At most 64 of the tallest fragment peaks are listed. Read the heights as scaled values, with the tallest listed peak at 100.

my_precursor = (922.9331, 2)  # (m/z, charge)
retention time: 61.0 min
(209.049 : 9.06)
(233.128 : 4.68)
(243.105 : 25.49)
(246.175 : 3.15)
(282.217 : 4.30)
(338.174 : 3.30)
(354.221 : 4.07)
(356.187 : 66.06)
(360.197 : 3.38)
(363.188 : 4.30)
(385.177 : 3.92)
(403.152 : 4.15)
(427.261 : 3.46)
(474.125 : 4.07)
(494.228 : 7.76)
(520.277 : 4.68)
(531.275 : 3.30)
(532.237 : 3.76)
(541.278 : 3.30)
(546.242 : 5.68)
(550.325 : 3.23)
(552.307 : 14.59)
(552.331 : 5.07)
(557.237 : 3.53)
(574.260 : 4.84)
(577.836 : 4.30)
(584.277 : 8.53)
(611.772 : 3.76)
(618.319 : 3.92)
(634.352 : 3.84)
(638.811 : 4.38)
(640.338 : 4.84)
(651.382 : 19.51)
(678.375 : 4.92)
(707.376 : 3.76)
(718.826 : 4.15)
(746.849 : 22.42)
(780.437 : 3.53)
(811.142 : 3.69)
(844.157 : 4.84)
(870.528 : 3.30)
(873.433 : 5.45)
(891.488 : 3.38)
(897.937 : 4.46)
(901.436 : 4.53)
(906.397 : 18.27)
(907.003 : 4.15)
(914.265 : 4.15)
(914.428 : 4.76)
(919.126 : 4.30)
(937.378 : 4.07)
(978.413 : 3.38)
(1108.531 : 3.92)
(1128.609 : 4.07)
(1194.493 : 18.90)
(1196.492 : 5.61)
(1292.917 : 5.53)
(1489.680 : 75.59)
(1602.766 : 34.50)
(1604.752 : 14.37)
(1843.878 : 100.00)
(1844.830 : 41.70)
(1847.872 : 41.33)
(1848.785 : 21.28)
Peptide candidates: {"NQLPVVGC(cam)APEWMSEK": "80%", "something unlisted": "20%"}
Observed mass: 1843.852 Da
Assignments: b2 (243.105); b3 (356.187); y3 (363.188); y4 (494.228); b5 (552.307); b6-NH3 (634.352); b6 (651.382); y7 (906.397); precursor-NH3 2+ (914.428); y10 (1194.493); y13 (1489.680); y14 (1602.766)

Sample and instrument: Digestion: trypsin.